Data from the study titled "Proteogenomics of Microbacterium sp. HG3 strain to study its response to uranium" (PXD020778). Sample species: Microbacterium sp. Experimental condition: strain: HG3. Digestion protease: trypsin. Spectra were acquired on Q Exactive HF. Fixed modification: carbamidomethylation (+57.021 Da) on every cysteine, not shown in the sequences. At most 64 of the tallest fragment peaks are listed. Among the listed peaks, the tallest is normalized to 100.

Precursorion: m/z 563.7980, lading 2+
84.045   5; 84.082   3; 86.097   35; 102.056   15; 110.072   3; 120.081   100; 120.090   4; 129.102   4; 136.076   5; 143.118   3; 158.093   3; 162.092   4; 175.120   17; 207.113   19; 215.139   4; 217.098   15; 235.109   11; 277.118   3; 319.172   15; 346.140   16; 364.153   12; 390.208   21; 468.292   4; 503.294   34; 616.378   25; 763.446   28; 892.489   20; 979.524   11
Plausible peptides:
1. FSEFLLAGSR (secure)
Matched intensity: 92%
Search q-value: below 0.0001
Precursor neutral mass: 1125.581 Da
Order not fixed by the main ion series: G8-S9
Peak labels:
ion	m/z
E-H2O immonium	84.045
L/I immonium	86.097
E immonium	102.056
F immonium	120.081
y1-NH3	158.093
y1	175.120
a2	207.113
b2-H2O	217.098
b2	235.109
int(EF)	277.118
y3	319.172
b3-H2O	346.140
b3	364.153
y4	390.208
y5	503.294
y6	616.378
y7	763.446
y8	892.489
y9	979.524